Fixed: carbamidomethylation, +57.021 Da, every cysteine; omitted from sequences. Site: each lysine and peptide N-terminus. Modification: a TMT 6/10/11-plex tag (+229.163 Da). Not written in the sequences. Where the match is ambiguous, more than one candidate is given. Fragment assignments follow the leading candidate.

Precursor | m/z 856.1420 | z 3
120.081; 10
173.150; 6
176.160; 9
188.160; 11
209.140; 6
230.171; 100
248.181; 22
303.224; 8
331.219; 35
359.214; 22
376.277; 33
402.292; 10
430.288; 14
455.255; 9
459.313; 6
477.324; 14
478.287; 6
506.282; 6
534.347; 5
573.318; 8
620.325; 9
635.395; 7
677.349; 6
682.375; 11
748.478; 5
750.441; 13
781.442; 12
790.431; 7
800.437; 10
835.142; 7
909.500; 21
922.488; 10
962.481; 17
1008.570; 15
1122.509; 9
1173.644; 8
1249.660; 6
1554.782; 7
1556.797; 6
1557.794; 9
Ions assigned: y1 +K = 376.277, y2 +T = 477.324, y3 +G = 534.347, y4 +T = 635.395, y5 +L = 748.478, b4 = 682.375, b5 +V = 781.442, b6 +Q = 909.500, b6++ = 455.255, b7 +V = 1008.570, b8++ +H = 573.318, y2-H2O = 459.313, intact tag = 230.171
Rank 1: HSVEVQVHVMSENILTGTK 99%
Modifications: only the fixed ones
Elemental formula: C106[13C]8H190N28[15N]2O34S
Calculated mass: 2565.3991 Da
Precursor error: +2.0 ppm
Matched intensity: 46%
Bond coverage: 10 of 18
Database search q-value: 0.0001
Residues the ladder does not order: H1-E4, V9-I14

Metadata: The biological source of the sample is Mus musculus. The sample: material: spinal cord, Triton X-100 insoluble fraction; extract: 0.5% Triton X-100 insoluble fraction. The protein sample was treated with trypsin for digestion. Source instrument: Orbitrap Fusion Lumos.